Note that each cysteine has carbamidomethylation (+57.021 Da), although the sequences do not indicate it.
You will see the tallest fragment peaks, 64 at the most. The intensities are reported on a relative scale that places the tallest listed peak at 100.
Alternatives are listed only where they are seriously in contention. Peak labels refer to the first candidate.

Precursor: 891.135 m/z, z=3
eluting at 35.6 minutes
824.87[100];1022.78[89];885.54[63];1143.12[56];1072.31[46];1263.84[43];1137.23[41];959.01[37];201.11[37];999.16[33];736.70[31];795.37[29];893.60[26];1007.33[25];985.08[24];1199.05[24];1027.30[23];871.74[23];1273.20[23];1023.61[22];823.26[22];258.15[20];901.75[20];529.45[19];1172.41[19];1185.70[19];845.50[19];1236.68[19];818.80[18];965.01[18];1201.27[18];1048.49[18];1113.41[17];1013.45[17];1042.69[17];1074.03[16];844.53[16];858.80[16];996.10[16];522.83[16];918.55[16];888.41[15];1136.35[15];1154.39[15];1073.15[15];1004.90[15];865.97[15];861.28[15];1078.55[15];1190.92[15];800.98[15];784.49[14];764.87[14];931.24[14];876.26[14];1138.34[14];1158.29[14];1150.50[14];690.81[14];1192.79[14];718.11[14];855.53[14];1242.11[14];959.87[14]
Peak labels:
- b2+, 201.11
- b5+, 529.45
- y14++, 736.70
- y23+++, 824.87
- y16++, 844.53
- b17++ or b8+, 871.74
- prec-H2O+++, 885.54
- y19++, 1022.78
- b20++, 1042.69
- y20++, 1072.31
- b21++, 1078.55
Likeliest peptide: SLAQEVKDLTDQLGEGGRSVAELQK
Posterior probability: 90%
Modifications: none | Explained intensity: 30% | Backbone bonds with an ion: 7 of 24 | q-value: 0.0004 | Measured neutral mass: 2670.383 Da | Stretches of unproven order: S1-L2, A3-E5, K7-L9, T10-D11, Q12-V20, E22-K25

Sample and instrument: The sample under study is from Caenorhabditis elegans. The sample: strain: N2; genotype: wild type; material: whole worms; time: young adult; extract: amyloid enrichment (water-recovered, NaCl-precipitated insoluble fraction). Enzymatic digestion was performed using trypsin. The peptide ions were fragmented by HCD; the mass spectrometer was Orbitrap Fusion Lumos. Expect fragment mass errors of up to 0.5 m/z.